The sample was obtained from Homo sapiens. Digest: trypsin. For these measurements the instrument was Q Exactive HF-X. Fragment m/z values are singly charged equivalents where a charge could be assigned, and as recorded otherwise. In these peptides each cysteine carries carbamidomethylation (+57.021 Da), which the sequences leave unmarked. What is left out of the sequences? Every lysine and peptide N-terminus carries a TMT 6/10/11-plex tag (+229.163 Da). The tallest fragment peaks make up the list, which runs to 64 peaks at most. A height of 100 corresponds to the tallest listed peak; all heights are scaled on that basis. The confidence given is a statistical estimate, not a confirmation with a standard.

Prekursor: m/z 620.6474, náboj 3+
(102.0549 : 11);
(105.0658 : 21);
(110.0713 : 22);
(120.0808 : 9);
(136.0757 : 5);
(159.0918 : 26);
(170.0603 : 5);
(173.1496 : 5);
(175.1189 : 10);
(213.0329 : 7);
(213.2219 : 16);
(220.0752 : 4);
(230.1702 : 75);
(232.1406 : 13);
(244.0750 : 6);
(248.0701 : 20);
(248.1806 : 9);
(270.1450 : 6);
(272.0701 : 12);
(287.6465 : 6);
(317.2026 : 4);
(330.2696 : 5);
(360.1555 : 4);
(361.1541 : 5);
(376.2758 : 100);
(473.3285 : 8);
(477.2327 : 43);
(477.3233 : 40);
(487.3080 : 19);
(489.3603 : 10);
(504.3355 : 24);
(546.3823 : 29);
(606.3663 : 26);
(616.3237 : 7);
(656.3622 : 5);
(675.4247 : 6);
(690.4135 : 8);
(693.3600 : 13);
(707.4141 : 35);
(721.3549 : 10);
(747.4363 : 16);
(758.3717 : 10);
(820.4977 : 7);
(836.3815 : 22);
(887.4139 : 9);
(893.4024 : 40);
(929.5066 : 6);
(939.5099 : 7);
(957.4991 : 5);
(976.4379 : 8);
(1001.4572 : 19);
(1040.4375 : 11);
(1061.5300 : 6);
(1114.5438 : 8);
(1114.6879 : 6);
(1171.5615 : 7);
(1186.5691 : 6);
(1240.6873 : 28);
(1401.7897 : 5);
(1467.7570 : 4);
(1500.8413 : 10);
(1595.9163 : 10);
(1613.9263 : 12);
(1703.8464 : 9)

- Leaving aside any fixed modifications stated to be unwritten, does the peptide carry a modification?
  Affirmative: oxidation on M7.

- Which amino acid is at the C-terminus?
  Residue: lysine (K).

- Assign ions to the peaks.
  376.2758 → y1
477.3233 → y2
606.3663 → y3
707.4141 → y4
820.4977 → y5
317.2026 → b1
477.2327 → b2
721.3549 → b4
836.3815 → b5
893.4024 → b6
1040.4375 → b7
976.4379 → b7-CH4SO
693.3600 → a4
360.1555 → int PFD
102.0549 → imm(E)
120.0808 → imm(F)
230.1702 → intact tag

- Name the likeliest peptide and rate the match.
  SCPFDGM[Oxidation]ITETK 99%

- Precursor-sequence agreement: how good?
  A theoretical m/z of 620.6476 puts the error at -0.4 ppm.

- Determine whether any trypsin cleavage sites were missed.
  Missed cleavages: none.

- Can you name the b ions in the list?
  b1, b2, b4, b5, b6 and b7.

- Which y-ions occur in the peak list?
  y1, y2, y3, y4 and y5.